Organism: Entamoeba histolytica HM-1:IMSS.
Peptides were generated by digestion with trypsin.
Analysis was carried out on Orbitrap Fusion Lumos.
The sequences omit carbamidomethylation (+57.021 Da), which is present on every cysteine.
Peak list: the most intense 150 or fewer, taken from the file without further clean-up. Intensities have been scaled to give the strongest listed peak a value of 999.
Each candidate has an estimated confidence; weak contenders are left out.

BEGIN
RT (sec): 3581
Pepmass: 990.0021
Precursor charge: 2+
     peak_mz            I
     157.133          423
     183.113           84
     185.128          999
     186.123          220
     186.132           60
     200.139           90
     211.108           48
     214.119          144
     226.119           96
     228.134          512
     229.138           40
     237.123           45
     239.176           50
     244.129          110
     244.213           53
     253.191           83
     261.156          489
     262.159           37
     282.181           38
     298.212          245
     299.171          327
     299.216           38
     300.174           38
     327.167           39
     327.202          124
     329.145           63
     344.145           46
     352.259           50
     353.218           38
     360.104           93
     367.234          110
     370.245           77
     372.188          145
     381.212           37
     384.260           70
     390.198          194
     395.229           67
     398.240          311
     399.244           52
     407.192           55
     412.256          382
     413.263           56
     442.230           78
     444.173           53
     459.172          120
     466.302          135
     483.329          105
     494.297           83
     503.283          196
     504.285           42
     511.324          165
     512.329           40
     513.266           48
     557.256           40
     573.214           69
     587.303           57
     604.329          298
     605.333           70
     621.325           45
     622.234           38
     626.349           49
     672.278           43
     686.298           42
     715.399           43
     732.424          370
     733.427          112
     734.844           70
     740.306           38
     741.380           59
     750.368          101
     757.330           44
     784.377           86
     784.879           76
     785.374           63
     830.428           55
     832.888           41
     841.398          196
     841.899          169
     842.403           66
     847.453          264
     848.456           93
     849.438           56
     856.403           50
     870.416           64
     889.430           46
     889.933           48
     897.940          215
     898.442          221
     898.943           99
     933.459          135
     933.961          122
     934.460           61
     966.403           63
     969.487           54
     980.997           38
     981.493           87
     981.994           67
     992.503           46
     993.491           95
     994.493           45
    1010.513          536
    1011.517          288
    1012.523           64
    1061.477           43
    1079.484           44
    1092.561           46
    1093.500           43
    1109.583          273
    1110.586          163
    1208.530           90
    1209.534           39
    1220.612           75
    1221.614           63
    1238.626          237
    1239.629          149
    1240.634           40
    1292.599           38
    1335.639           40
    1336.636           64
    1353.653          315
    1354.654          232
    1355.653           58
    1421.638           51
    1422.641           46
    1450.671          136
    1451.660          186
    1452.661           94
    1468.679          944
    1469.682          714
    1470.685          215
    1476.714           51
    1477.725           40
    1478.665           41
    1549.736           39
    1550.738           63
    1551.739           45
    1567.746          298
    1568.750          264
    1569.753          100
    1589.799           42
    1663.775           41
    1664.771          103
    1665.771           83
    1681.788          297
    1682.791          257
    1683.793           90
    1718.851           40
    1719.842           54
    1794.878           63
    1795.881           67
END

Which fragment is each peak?
y2 261.156, y3 390.198, y4 503.283, y5 604.329, y6 732.424, y7 847.453, y8 1010.513, y9 1109.583, y10 1238.626, y11 1353.653, y12 1468.679, y12^2 734.844, y13 1567.746, y13^2 784.377, y14 1681.788, y14^2 841.398, y15 1794.878, y15^2 897.940, y16^2 933.459, b2 185.128, b3 298.212, b4 412.256, b5 511.324, b6 626.349, b7 741.380, b8 870.416, b9 969.487, b13 1476.714, b14 1589.799, b15 1718.851, y2-17 244.129, y3-18 372.188, y5-17 587.303, y6-17 715.399, y7-17 830.428, y8-18 992.503, y8-17 993.491, y9-17 1092.561, y10-18 1220.612, y11-18 1335.639, y11-17 1336.636, y12-18 1450.671, y12-17 1451.660, y13-18 1549.736, y14-18 1663.775, y14-17 1664.771, y14-17^2 832.888, y15-17^2 889.430, b4-17 395.229, b5-17 494.297, a2 157.133, a4 384.260, a5 483.329, p-18^2 980.997, p-17^2 981.493, int(NV-28) 186.123, int(LN-28) 200.139, int(NV) 214.119, int(LN) 228.134, int(ALN) 299.171, int(LNV) 327.202, int(NVD) 329.145, int(DEV) 344.145, int(DDE) 360.104, int(ALNV) 398.240, int(YDK) 407.192, int(LNVD) 442.230, int(NVDD) 444.173, int(VDDE) 459.172, b2+i 186.132, int(LN)+i 229.138, y2+i 262.159, b3+i 299.216, int(ALN)+i 300.174, int(ALNV)+i 399.244, y4+i 504.285, b5+i 512.329, y5+i 605.333, y6+i 733.427, y13^2+i 784.879, y13^2+2i 785.374, y14^2+i 841.899, y14^2+2i 842.403, y7+i 848.456, y15-17^2+i 889.933, y15^2+i 898.442, y15^2+2i 898.943, y16^2+i 933.961, y16^2+2i 934.460, p-17^2+i 981.994, y8-17+i 994.493, y8+i 1011.517, y8+2i 1012.523, y9+i 1110.586, y10-18+i 1221.614, y10+i 1239.629, y10+2i 1240.634, y11+i 1354.654, y11+2i 1355.653, y12-17+i 1452.661, y12+i 1469.682, y12+2i 1470.685, b13+i 1477.725, y13-18+i 1550.738, y13-18+2i 1551.739, y13+i 1568.750, y13+2i 1569.753, y14-17+i 1665.771, y14+i 1682.791, y14+2i 1683.793, b15+i 1719.842, y15+i 1795.881

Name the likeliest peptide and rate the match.
IALNVDDEVYDKTLENK, probability 0.99

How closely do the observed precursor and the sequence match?
Theory gives m/z 990.0020; the error is then +0.1 ppm.

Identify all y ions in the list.
y2, y3, y4, y5, y6, y7, y8, y9, y10, y11, y12, y13, y14, y15 and y16.

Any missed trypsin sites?
Yes; the enzyme missed 1, after K12.